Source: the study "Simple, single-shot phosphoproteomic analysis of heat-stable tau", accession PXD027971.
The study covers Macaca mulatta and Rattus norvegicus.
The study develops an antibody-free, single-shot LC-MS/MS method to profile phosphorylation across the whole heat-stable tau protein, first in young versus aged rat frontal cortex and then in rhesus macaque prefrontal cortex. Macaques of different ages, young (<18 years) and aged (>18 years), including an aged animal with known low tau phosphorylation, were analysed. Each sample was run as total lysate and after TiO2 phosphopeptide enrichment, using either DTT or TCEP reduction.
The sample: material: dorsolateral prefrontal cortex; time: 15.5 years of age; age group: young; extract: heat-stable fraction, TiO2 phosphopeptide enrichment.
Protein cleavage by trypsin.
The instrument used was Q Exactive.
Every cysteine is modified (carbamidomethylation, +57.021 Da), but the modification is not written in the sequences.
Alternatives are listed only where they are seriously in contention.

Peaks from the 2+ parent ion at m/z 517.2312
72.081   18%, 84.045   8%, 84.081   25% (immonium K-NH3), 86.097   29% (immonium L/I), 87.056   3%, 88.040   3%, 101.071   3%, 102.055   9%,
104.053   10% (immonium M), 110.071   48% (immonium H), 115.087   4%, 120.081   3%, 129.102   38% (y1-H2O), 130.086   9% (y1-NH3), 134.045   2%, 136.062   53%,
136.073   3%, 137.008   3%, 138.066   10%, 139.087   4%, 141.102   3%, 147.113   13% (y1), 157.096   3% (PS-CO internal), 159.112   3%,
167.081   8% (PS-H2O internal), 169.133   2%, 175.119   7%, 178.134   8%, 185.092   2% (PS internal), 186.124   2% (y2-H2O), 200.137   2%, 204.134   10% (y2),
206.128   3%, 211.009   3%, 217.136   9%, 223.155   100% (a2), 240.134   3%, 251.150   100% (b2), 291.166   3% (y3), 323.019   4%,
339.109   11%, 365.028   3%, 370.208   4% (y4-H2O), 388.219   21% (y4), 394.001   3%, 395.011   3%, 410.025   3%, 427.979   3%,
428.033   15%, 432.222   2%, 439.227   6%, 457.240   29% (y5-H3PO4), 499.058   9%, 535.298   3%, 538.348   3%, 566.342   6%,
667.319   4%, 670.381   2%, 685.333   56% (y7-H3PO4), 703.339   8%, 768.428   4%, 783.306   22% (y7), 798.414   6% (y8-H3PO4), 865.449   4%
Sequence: HLPMS(ph)PSGK (very high, 99%)
Mods: phosphorylation on S5
Monoisotopic mass: 1032.4464 Da
Bonds covered: 5 of 8
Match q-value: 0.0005
Precursor neutral mass: 1032.448 Da
Order taken from the database: H1-L2, P3-S5